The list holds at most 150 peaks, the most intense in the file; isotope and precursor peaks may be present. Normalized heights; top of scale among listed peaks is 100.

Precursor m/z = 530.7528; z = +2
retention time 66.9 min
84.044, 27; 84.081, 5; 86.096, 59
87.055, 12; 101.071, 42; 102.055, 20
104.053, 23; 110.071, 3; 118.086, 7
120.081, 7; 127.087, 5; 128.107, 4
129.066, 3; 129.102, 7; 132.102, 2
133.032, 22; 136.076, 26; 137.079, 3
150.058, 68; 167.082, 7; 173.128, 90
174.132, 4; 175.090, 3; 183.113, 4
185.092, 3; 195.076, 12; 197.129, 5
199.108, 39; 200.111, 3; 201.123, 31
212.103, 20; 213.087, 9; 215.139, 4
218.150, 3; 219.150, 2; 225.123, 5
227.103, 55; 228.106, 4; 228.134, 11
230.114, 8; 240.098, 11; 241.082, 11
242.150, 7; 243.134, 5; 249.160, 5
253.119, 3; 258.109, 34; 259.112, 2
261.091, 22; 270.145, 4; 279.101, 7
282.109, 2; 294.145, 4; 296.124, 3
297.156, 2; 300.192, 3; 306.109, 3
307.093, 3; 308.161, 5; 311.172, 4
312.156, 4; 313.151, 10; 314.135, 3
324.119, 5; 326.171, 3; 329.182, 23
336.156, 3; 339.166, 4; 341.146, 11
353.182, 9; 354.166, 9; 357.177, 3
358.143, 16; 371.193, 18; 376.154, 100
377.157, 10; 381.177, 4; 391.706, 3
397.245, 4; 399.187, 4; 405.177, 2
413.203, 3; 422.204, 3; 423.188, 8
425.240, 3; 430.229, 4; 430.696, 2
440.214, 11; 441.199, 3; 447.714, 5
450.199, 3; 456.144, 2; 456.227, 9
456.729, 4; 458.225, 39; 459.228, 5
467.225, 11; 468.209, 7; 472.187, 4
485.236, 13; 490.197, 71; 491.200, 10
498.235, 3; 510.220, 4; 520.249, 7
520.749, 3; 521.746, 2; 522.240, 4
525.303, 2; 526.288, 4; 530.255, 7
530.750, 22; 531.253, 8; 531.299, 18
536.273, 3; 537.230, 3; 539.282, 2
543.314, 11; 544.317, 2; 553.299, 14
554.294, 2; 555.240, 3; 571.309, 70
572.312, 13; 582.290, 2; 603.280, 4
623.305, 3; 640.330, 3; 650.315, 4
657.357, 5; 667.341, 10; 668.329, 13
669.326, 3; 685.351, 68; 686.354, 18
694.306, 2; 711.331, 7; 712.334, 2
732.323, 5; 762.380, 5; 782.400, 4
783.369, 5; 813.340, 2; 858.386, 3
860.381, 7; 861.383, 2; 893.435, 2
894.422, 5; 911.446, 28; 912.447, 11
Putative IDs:
  SLQELNPEM, 0.99
Mods: none
Monoisotopic mass: 1059.4907 Da
Precursor mass error: +0.4 ppm
Intensity explained: 77%
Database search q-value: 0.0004
Observed mass: 1059.491 Da
Residues the ladder does not order: S1-L2
Assigned peaks: 84.044 E-H2O immonium; 86.096 L/I immonium; 87.055 N immonium; 101.071 Q immonium; 102.055 E immonium; 104.053 M immonium; 150.058 y1; 173.128 a2; 174.132 a2 13C; 183.113 b2-H2O; 199.108 internal PE-CO; 200.111 internal PE-CO 13C; 201.123 b2; 212.103 internal NP; 215.139 internal EL-CO; 225.123 internal EL-H2O; 227.103 internal PE; 228.106 internal PE 13C; 228.134 internal LN; 230.114 internal QE-CO; 240.098 internal QE-H2O; 242.150 internal LQ; 243.134 internal EL; 258.109 internal QE; 259.112 internal QE 13C; 261.091 y2-H2O; 279.101 y2; 311.172 b3-H2O; 312.156 b3-NH3; 329.182 b3; 339.166 internal ELN-H2O; 341.146 internal NPE; 353.182 internal LQE-H2O; 357.177 internal ELN; 358.143 y3-H2O; 371.193 internal LQE; 376.154 y3; 377.157 y3 13C; 430.229 a4; 440.214 b4-H2O; 441.199 b4-NH3; 458.225 b4; 459.228 b4 13C; 472.187 y4-H2O; 485.236 internal QELN; 490.197 y4; 491.200 y4 13C; 521.746 precursor-H2O 2+; 522.240 precursor-NH3 2+; 530.750 precursor 2+; 531.253 precursor 2+ 13C; 543.314 a5; 544.317 a5 13C; 553.299 b5-H2O; 571.309 b5; 572.312 b5 13C; 603.280 y5; 657.357 a6; 667.341 b6-H2O; 668.329 b6-NH3; 669.326 b6-NH3 13C; 685.351 b6; 686.354 b6 13C; 732.323 y6; 782.400 b7; 860.381 y7; 861.383 y7 13C; 893.435 b8-H2O; 894.422 b8-NH3; 911.446 b8; 912.447 b8 13C

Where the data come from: Species of origin: Homo sapiens. The sample: run type: fraction series; strain: SK-N-MC expressing HLA-A*02:01; material: cells; health: Ewing sarcoma; treatment: interferon gamma; dose: 100 IU/mL; time: 24 h; extract: HLA class I peptides (bb7.2 immunoprecipitation); fraction: 7. There was no protease digestion in this experiment. Fragmentation was carried out by HCD, with Orbitrap Fusion as the instrument.